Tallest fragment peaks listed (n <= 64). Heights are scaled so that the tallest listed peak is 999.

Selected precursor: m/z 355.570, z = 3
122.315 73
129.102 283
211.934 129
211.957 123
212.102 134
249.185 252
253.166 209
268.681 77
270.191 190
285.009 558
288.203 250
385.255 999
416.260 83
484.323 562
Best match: KKPNLVIRP (prob. 0.90)
PTMs: none; Molecular formula: C49H89N15O11; Monoisotopic mass: 1063.6866 Da; From protein: Fructose-1,6-bisphosphatase class 2 (glpX, Q03224); Measured neutral mass: 1063.688 Da; Residues whose order the peaks leave open: P3-L5, I7-P9
Ion assignments:
- 385.255: y3
- 484.323: y4
- 129.102: b2++
- 270.191: int(IR)
- 212.102: int(PN)

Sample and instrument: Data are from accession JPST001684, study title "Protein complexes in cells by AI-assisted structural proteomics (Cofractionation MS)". Organism(s): Bacillus subtilis subsp. subtilis str. 168. Recorded for this sample: strain: 168. Proteins were cut into peptides with trypsin. Recorded on Q Exactive.